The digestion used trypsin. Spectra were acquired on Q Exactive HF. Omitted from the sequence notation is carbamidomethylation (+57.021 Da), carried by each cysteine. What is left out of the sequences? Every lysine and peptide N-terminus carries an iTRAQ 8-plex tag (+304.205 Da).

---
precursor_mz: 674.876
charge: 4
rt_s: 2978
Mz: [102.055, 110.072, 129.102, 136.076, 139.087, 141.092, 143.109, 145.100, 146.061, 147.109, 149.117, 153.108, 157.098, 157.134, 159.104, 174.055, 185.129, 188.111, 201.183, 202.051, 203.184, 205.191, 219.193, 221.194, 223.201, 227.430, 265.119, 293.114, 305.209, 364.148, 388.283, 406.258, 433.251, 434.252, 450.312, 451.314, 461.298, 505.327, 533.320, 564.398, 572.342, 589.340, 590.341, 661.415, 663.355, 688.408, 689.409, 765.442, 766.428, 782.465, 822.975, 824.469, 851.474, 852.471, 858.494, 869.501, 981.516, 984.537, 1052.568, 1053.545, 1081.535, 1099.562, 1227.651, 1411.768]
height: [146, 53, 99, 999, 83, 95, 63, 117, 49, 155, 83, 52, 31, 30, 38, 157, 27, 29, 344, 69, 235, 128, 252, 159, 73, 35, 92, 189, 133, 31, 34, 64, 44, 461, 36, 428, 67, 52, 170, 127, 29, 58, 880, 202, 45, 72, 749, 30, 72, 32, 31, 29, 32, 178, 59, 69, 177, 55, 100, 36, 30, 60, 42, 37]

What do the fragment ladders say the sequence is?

The precursor has m/z 674.876 and charge 4+, which gives a neutral mass of 2695.475 Da.

Stepping through the y ions from the C-terminus, beginning from water plus a proton (19.018):
y1 451.314: +432.296 = K(+304.21)
y2 564.398: +113.084 = L/I
y? 782.465: +218.067 = a gap that fits A + M(+15.99), or M + S (order open)
y? 869.501: +87.036 = S
y? 984.537: +115.036 = D
y? 1099.562: +115.025 = D
What remains between the final y ion and the whole peptide (MH+)? 1596.92 = residues not identified by this step

The b series goes from the N-terminus, and its starting value is a proton (1.007):
b1 434.252: +433.245 = E with the terminal +304.21
b2 533.320: +99.068 = V
b3 590.341: +57.021 = G
b4 689.409: +99.068 = V
b5 852.471: +163.062 = Y
b6 981.516: +129.045 = E
b7 1052.568: +71.052 = A

Across the two ladders, b 1052.568 to the complement of y 1099.562: 545.36 = residues not identified by this step

So far the sequence reads EVGVYEA[545.36 Da]DDS[218.067 Da]LK, with masses in place of the unread parts. Leu and Ile weigh the same, so both are written L.

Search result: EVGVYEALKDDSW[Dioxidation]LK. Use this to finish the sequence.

LK[iTRAQ8plex] accounts for the 545.36 gap (calc. 545.384).
W[Dioxidation] accounts for the 218.067 gap (calc. 218.069).
Whole peptide: calculated 2695.484 Da, measured 2695.475.

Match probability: 90%
Annotation: 451.314 y1, 564.398 y2, 782.465 y3, 869.501 y4, 984.537 y5, 1099.562 y6, 766.428 y7^2+, 822.975 y8^2+, 858.494 y9^2+, 434.252 b1, 533.320 b2, 590.341 b3, 689.409 b4, 852.471 b5, 981.516 b6, 1052.568 b7, 765.442 y3-NH3, 851.474 y4-H2O, 1081.535 y6-H2O, 572.342 b3-H2O, 406.258 a1, 505.327 a2, 661.415 a4, 129.102 internal-VG-CO, 157.098 internal-VG, 157.134 internal-AL-CO, 185.129 internal-AL, 265.119 internal-YE-CO, 293.114 internal-YE, 364.148 internal-YEA, 663.355 internal-KDD, 102.055 imm. E, 136.076 imm. Y, 305.209 cleaved tag